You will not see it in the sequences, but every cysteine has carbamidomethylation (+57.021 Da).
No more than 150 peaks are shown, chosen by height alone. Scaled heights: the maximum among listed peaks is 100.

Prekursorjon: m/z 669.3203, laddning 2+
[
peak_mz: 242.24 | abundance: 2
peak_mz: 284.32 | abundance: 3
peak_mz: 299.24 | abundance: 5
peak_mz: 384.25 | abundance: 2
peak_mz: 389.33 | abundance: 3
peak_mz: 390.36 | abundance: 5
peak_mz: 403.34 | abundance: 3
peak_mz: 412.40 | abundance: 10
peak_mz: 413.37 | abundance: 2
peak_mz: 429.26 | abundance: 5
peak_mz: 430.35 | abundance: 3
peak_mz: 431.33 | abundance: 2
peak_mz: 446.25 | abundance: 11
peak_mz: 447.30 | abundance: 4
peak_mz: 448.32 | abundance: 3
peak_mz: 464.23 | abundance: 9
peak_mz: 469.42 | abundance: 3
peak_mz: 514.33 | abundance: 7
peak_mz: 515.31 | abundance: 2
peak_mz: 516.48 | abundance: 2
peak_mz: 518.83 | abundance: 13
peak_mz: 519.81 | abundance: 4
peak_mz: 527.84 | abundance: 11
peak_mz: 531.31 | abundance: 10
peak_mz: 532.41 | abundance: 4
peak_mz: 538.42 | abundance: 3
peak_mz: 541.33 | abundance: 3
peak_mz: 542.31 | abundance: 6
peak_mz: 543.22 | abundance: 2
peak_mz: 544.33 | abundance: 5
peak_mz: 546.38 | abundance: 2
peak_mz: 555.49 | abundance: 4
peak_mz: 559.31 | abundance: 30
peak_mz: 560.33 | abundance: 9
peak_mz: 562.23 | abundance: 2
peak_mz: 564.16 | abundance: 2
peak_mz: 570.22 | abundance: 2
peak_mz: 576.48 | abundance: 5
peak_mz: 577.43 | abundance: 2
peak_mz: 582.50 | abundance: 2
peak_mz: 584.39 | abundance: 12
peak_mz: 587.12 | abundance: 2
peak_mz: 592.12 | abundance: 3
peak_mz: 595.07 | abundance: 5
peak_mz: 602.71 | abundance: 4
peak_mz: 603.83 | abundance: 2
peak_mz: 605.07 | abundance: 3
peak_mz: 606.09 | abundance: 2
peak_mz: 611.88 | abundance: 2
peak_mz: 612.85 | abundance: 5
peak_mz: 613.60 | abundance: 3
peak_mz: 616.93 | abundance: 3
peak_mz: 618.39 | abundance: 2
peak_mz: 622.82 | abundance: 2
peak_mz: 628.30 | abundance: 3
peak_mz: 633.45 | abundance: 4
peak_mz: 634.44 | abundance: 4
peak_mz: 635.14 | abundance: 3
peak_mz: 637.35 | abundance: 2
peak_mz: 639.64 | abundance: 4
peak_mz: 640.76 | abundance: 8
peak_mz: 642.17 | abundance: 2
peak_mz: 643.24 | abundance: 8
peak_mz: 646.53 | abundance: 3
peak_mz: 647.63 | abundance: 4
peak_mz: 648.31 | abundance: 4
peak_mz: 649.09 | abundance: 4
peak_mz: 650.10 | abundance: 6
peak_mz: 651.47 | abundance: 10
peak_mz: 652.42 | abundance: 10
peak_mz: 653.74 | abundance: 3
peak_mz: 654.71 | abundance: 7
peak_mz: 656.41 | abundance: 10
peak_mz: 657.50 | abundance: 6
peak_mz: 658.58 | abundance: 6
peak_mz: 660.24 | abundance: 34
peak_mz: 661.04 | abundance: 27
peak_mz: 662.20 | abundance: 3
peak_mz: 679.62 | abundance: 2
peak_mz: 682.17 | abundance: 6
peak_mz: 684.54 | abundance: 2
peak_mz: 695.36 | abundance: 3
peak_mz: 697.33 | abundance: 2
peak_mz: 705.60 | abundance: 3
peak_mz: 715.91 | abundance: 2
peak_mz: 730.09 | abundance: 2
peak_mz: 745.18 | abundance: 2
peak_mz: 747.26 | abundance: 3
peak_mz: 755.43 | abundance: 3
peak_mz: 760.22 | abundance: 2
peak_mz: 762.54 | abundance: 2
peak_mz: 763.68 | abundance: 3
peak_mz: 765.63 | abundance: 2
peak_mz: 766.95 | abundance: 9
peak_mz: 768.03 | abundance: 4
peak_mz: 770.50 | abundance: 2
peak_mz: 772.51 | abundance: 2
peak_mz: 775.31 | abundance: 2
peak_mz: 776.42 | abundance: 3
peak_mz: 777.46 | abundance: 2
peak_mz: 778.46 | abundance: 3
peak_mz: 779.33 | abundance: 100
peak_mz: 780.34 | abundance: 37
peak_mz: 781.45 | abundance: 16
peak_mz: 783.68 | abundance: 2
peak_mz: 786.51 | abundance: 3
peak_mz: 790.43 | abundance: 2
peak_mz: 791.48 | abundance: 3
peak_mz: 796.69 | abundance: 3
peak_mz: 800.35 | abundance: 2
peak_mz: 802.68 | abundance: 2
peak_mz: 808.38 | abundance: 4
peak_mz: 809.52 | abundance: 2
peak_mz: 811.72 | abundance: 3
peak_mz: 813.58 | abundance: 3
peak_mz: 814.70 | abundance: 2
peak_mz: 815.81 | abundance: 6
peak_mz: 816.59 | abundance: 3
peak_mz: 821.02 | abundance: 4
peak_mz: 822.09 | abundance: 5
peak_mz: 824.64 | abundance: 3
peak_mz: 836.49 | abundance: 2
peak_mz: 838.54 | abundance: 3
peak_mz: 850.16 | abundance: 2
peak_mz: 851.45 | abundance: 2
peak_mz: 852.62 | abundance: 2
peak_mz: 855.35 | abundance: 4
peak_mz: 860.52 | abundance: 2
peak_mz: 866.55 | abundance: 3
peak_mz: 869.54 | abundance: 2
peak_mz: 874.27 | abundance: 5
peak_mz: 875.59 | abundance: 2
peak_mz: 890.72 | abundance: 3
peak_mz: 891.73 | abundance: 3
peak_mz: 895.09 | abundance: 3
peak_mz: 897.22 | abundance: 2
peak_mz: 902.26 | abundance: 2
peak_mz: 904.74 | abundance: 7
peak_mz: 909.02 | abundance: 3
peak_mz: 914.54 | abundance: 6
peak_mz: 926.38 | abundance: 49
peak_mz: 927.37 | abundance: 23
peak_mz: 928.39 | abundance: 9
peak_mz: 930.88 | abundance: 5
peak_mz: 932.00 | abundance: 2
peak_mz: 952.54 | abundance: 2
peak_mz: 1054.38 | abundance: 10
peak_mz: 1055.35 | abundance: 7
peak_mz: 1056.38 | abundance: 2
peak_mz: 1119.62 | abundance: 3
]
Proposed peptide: IGIQFPSMCER
Confidence in the match: very strong
Runners-up: -
Mods: only the fixed ones
Molecular formula: C57H92N16O17S2
Calculated mass: 1336.6268 Da
Precursor error: -0.5 ppm
Explained intensity: 46%
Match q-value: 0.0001
Observed mass: 1336.626 Da
Stretches of unproven order: I1-G2, S7-M8, C9-R11
Fragment assignments: [(384.25, "a4"), (412.40, "b4"), (413.37, "b4+i"), (446.25, "y3-H2O"), (447.30, "y3-H2O+i"), (464.23, "y3"), (518.83, "y8-H2O^2"), (527.84, "y8^2"), (531.31, "a5"), (541.33, "b5-H2O"), (542.31, "b5-NH3"), (543.22, "b5-NH3+i"), (559.31, "b5"), (560.33, "b5+i"), (584.39, "y9^2"), (656.41, "b6"), (660.24, "precursor-H2O^2"), (779.33, "y6"), (780.34, "y6+i"), (926.38, "y7"), (927.37, "y7+i"), (1054.38, "y8"), (1055.35, "y8+i")]

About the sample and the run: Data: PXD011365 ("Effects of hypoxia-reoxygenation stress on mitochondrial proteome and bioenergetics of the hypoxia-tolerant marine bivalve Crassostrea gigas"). This sample is of Magallana gigas origin. Gill mitochondria isolated; total proteins separated by 1D PAGE and in-gel trypsin digested (LTQ Orbitrap Classic), or phosphoproteins enriched with Pro-Q Diamond, short 1D PAGE cleanup, in-gel digestion, StageTips; C18 nanoLC, data-dependent CID MS/MS on LTQ Orbitrap Velos. The sample: material: gill mitochondria; extract: phosphoprotein-enriched mitochondrial proteins. Enzyme used for proteolysis: trypsin. The fragment scans are low resolution (about ±0.5 m/z).